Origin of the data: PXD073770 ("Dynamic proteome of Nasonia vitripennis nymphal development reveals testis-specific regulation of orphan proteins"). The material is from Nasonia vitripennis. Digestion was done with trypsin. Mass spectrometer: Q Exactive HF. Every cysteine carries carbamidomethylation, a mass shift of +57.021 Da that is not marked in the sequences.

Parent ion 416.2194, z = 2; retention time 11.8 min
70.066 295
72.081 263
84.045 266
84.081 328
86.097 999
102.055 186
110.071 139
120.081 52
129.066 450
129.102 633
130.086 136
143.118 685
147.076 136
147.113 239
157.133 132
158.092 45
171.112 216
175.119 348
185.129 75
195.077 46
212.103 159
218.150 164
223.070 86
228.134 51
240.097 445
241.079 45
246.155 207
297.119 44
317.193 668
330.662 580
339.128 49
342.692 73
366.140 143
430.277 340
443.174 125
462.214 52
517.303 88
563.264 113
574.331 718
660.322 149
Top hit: EQGSIAAR
Reliability: 0.99
PTMs: none
Elemental formula: C33H58N12O13
Monoisotopic mass: 830.4246 Da
Bond coverage: 6 of 7
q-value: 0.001
Observed mass: 830.424 Da
Peaks accounted for:
immonium L/I 86.097
y6 574.331
y3 317.193
b2-H2O 240.097
y1 175.119
y4 430.277
immonium E-H2O 84.045
y2 246.155
a1 102.055
int IA-CO 157.133
y5 517.303
int IA 185.129
y7-H2O^2 342.692
b2-NH3 241.079
y1-NH3 158.092
b3-H2O 297.119